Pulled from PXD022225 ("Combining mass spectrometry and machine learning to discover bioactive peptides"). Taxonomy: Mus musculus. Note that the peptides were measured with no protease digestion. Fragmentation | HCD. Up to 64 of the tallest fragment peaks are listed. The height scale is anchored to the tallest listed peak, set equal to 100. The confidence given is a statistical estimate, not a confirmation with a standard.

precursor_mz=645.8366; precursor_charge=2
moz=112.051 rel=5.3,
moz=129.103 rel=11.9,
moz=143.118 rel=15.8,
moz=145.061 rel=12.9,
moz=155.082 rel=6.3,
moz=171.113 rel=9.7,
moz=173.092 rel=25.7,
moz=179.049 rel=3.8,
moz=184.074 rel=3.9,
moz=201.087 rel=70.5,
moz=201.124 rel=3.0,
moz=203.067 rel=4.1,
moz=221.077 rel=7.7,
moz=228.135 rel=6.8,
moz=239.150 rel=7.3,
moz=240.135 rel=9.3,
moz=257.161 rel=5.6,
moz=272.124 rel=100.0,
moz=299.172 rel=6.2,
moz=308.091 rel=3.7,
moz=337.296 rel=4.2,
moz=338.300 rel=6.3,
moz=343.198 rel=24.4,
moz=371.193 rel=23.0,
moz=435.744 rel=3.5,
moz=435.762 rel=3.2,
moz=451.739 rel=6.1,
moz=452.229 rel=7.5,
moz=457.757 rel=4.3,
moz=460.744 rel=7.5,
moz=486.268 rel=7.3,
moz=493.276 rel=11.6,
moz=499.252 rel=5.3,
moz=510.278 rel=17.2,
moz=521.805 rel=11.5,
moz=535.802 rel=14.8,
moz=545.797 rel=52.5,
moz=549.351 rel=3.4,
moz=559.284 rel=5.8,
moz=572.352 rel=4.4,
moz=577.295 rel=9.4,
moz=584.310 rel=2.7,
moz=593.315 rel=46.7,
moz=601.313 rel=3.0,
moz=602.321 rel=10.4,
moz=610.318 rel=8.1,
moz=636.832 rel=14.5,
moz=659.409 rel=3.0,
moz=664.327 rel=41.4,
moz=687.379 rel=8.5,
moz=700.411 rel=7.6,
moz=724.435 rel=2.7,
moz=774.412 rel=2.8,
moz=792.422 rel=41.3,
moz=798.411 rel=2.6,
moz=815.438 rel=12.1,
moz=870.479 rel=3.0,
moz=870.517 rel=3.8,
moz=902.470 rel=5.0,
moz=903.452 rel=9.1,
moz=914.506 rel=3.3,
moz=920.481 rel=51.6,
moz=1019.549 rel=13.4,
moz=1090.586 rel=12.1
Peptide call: AEAVQKSRTVDS
Match confidence: 0.99
Calculated mass: 1289.6575 Da
Error: +0.9 ppm
Explained intensity: 81%
Organism: Mus musculus
Observed mass: 1289.659 Da
Annotation:
moz=112.051 rel=5.3 ion=n/a,
moz=129.103 rel=11.9 ion=n/a,
moz=143.118 rel=15.8 ion=int. AV-CO,
moz=145.061 rel=12.9 ion=n/a,
moz=155.082 rel=6.3 ion=n/a,
moz=171.113 rel=9.7 ion=int. AV,
moz=173.092 rel=25.7 ion=a2,
moz=179.049 rel=3.8 ion=n/a,
moz=184.074 rel=3.9 ion=n/a,
moz=201.087 rel=70.5 ion=b2,
moz=201.124 rel=3.0 ion=int. TV,
moz=203.067 rel=4.1 ion=y2-H2O,
moz=221.077 rel=7.7 ion=y2,
moz=228.135 rel=6.8 ion=int. VQ,
moz=239.150 rel=7.3 ion=n/a,
moz=240.135 rel=9.3 ion=n/a,
moz=257.161 rel=5.6 ion=int. QK,
moz=272.124 rel=100.0 ion=b3,
moz=299.172 rel=6.2 ion=int. AVQ,
moz=308.091 rel=3.7 ion=n/a,
moz=337.296 rel=4.2 ion=n/a,
moz=338.300 rel=6.3 ion=n/a,
moz=343.198 rel=24.4 ion=a4,
moz=371.193 rel=23.0 ion=b4,
moz=435.744 rel=3.5 ion=b8++,
moz=435.762 rel=3.2 ion=n/a,
moz=451.739 rel=6.1 ion=y8-H2O++,
moz=452.229 rel=7.5 ion=y8-NH3++,
moz=457.757 rel=4.3 ion=n/a,
moz=460.744 rel=7.5 ion=y8++,
moz=486.268 rel=7.3 ion=b9++,
moz=493.276 rel=11.6 ion=n/a,
moz=499.252 rel=5.3 ion=b5,
moz=510.278 rel=17.2 ion=y9++,
moz=521.805 rel=11.5 ion=n/a,
moz=535.802 rel=14.8 ion=b10++,
moz=545.797 rel=52.5 ion=y10++,
moz=549.351 rel=3.4 ion=n/a,
moz=559.284 rel=5.8 ion=y5-H2O,
moz=572.352 rel=4.4 ion=n/a,
moz=577.295 rel=9.4 ion=y5,
moz=584.310 rel=2.7 ion=b11-H2O++,
moz=593.315 rel=46.7 ion=b11++,
moz=601.313 rel=3.0 ion=y11-H2O++,
moz=602.321 rel=10.4 ion=n/a,
moz=610.318 rel=8.1 ion=y11++,
moz=636.832 rel=14.5 ion=precursor-H2O++,
moz=659.409 rel=3.0 ion=n/a,
moz=664.327 rel=41.4 ion=y6,
moz=687.379 rel=8.5 ion=n/a,
moz=700.411 rel=7.6 ion=n/a,
moz=724.435 rel=2.7 ion=n/a,
moz=774.412 rel=2.8 ion=y7-H2O,
moz=792.422 rel=41.3 ion=y7,
moz=798.411 rel=2.6 ion=n/a,
moz=815.438 rel=12.1 ion=n/a,
moz=870.479 rel=3.0 ion=b8,
moz=870.517 rel=3.8 ion=n/a,
moz=902.470 rel=5.0 ion=y8-H2O,
moz=903.452 rel=9.1 ion=y8-NH3,
moz=914.506 rel=3.3 ion=n/a,
moz=920.481 rel=51.6 ion=y8,
moz=1019.549 rel=13.4 ion=y9,
moz=1090.586 rel=12.1 ion=y10